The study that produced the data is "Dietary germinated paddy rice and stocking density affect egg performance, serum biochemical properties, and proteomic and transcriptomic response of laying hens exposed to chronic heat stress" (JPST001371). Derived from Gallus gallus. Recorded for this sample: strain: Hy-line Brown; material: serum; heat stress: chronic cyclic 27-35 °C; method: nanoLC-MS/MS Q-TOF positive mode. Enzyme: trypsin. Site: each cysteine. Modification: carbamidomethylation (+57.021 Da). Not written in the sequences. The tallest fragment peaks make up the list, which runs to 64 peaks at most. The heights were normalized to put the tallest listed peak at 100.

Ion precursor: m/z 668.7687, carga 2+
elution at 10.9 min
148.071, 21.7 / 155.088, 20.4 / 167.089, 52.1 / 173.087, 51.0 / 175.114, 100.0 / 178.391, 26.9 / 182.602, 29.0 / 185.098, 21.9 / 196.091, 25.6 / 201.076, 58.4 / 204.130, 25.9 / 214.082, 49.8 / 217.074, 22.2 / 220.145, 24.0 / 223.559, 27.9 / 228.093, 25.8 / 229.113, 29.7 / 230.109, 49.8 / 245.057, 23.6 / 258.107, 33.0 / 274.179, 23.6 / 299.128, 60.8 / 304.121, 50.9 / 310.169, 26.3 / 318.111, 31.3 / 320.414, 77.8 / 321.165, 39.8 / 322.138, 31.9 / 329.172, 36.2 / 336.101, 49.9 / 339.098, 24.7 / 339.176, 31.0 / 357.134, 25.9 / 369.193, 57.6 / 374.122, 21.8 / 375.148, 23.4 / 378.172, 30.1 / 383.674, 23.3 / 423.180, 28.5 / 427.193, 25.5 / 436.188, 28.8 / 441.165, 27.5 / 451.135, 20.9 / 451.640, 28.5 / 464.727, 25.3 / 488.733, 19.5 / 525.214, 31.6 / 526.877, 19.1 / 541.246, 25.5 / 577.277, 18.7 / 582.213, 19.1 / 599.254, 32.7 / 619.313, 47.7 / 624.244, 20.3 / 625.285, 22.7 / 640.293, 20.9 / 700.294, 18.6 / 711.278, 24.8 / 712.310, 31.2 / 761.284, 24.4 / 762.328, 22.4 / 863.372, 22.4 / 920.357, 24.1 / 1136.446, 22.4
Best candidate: AEDTGTYYCTR
Chance of being right: 0.99
Mods: only the fixed ones; Theoretical neutral mass: 1335.5401 Da; Mass error: -12.9 ppm; Bonds covered: 7 of 10; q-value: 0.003; Measured neutral mass: 1335.523 Da; Residues whose order the peaks leave open: A1-E2, D3-T4, C9-T10
Ions assigned:
148.071, 21.7 <?> / 155.088, 20.4 <?> / 167.089, 52.1 <?> / 173.087, 51.0 <a2> / 175.114, 100.0 <y1> / 178.391, 26.9 <?> / 182.602, 29.0 <?> / 185.098, 21.9 <?> / 196.091, 25.6 <?> / 201.076, 58.4 <b2> / 204.130, 25.9 <?> / 214.082, 49.8 <?> / 217.074, 22.2 <?> / 220.145, 24.0 <?> / 223.559, 27.9 <?> / 228.093, 25.8 <?> / 229.113, 29.7 <?> / 230.109, 49.8 <?> / 245.057, 23.6 <?> / 258.107, 33.0 <?> / 274.179, 23.6 <?> / 299.128, 60.8 <?> / 304.121, 50.9 <?> / 310.169, 26.3 <?> / 318.111, 31.3 <?> / 320.414, 77.8 <?> / 321.165, 39.8 <?> / 322.138, 31.9 <?> / 329.172, 36.2 <?> / 336.101, 49.9 <?> / 339.098, 24.7 <?> / 339.176, 31.0 <?> / 357.134, 25.9 <?> / 369.193, 57.6 <?> / 374.122, 21.8 <?> / 375.148, 23.4 <?> / 378.172, 30.1 <?> / 383.674, 23.3 <?> / 423.180, 28.5 <y6-H2O^2> / 427.193, 25.5 <?> / 436.188, 28.8 <y3> / 441.165, 27.5 <?> / 451.135, 20.9 <?> / 451.640, 28.5 <?> / 464.727, 25.3 <?> / 488.733, 19.5 <?> / 525.214, 31.6 <?> / 526.877, 19.1 <?> / 541.246, 25.5 <?> / 577.277, 18.7 <?> / 582.213, 19.1 <y4-NH3> / 599.254, 32.7 <y4> / 619.313, 47.7 <?> / 624.244, 20.3 <y10-H2O^2> / 625.285, 22.7 <?> / 640.293, 20.9 <?> / 700.294, 18.6 <?> / 711.278, 24.8 <?> / 712.310, 31.2 <?> / 761.284, 24.4 <?> / 762.328, 22.4 <y5> / 863.372, 22.4 <y6> / 920.357, 24.1 <y7> / 1136.446, 22.4 <y9>